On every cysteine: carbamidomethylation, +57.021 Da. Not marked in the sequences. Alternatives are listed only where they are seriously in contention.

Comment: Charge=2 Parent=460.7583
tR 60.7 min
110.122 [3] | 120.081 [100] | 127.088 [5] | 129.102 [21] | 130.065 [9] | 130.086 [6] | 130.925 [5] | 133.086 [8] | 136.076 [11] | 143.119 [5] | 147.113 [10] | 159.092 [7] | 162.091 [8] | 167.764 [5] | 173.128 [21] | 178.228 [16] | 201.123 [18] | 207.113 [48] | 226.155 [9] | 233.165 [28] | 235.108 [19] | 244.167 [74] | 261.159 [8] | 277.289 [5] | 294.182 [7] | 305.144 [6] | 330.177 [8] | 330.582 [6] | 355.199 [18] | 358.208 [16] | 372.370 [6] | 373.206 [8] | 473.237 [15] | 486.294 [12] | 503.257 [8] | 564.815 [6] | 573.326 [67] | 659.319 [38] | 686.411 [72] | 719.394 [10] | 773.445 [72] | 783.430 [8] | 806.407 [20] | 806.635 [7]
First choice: FSISIEPK
Match probability: 0.99
Modified residues: none
Theoretical neutral mass: 919.5015 Da
Precursor error: +0.6 ppm
Backbone bonds with an ion: 7 of 7
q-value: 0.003
Neutral mass: 919.502 Da
Cleavage: one end was not made by the enzyme
Order not shown by the fragments: none
Annotation: {"120.081": "immonium F", "129.102": "y1-H2O", "130.086": "y1-NH3", "147.113": "y1", "173.128": "int. SI-CO", "201.123": "int. SI", "207.113": "a2", "226.155": "y2-H2O", "235.108": "b2", "244.167": "y2", "355.199": "y3-H2O", "373.206": "y3", "486.294": "y4", "573.326": "y5", "686.411": "y6", "773.445": "y7"}

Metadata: The digesting enzyme was trypsin. For these measurements the instrument was Orbitrap Fusion Lumos and fragmentation was done by HCD.